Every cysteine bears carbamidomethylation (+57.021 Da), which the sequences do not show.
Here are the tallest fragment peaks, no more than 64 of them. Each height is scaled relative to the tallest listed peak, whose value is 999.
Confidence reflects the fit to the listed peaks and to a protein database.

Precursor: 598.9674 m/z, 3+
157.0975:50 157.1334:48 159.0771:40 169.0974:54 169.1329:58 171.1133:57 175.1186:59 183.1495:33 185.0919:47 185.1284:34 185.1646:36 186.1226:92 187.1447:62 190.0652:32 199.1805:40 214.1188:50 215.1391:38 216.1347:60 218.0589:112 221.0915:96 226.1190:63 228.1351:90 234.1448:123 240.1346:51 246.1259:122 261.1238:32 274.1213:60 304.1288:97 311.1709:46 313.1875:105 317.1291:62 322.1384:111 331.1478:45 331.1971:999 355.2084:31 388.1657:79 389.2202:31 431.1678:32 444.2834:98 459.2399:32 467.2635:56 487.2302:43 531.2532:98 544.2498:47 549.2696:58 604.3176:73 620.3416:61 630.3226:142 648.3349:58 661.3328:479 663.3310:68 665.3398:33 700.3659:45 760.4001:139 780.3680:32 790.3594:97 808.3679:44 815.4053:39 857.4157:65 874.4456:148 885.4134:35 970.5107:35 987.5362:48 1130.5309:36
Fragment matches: y2 +SK (234.1448), y3 +P (331.1971), y4 +I (444.2834), y5 +C (604.3176), y6 +G (661.3328), y7 +V (760.4001), y8 +N (874.4456), y9 +L (987.5362), b2 +YG (221.0915), b3 +T (322.1384), b6 +LGG (549.2696), b7 +V (648.3349), b8 +C (808.3679), y2-H2O (216.1347), y3-H2O (313.1875), y3-H2O²⁺ (157.0975), y8-NH3 (857.4157), y9-NH3 (970.5107), y10-NH3 (1130.5309), b3-H2O (304.1288), b6-H2O (531.2532), b7-H2O (630.3226), b8-H2O (790.3594), a7 (620.3416), a8 (780.3680), internal GT (159.0771), internal LG (171.1133), internal PS (185.0919), internal NV-CO (186.1226), internal TL-CO (187.1447), internal GC-CO (190.0652), internal NV (214.1188), internal TL (215.1391), internal GC (218.0589), internal LN (228.1351), internal CL-CO (246.1259), internal CL (274.1213), internal GVC (317.1291), internal CLN (388.1657), internal NVGC (431.1678), internal VCLN (487.2302)
Suggested sequence: YGTLGGVCLNVGCIPSK [99%]
Molecular formula: C77H127N21O24S2
Calculated mass: 1793.8804 Da
Share of listed intensity explained: 81%
Bond coverage: 12 of 16
From protein: Dihydrolipoyl dehydrogenase (lpdA, Q1LP41)
Position in protein: 150-166
Species: Cupriavidus metallidurans
Precursor neutral mass: 1793.880 Da

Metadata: The sample originates from Cupriavidus metallidurans CH34. Experimental condition: medium: Tris-buffered mineral salt medium with sodium gluconate. Protease for the digest: trypsin. Instrument: Orbitrap Exploris 480 (fragmentation by HCD).